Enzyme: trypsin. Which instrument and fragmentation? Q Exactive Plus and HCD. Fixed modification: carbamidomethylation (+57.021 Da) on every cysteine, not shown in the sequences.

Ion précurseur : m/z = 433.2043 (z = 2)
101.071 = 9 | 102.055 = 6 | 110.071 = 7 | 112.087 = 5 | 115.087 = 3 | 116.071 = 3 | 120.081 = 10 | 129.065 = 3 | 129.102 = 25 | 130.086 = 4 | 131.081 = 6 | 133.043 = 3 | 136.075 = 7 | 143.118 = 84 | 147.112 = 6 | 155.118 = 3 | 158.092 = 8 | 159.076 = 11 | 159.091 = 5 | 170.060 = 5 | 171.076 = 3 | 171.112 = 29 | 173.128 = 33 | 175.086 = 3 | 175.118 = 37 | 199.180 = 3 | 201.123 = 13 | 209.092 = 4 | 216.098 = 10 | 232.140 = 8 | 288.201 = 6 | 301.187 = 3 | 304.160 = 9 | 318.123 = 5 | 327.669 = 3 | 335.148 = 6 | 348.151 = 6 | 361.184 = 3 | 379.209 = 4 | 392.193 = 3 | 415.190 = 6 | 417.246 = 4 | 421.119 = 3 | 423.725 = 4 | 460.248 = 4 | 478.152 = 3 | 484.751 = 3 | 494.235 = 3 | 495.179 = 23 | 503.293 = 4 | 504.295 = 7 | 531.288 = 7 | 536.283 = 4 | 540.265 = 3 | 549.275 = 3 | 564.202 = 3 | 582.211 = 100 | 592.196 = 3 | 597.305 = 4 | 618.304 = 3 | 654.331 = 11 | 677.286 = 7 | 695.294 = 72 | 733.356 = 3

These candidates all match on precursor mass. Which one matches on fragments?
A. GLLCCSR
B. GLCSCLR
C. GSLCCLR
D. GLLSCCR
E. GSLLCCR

Answer: D, GLLSCCR. A count of matched b and y ions gives 5 for A, 5 for B, 3 for C, 7 for D and 4 for E.

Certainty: very strong, 99%
Peak annotations:
175.118 → y1
335.148 → y2
495.179 → y3
582.211 → y4
695.294 → y5
348.151 → y5^2
171.112 → b2
158.092 → y1-NH3
318.123 → y2-NH3
478.152 → y3-NH3
564.202 → y4-H2O
677.286 → y5-H2O
143.118 → a2
173.128 → int. LS-CO
201.123 → int. LS
112.087 → Imm-R-NH3
133.043 → Imm-C(cam)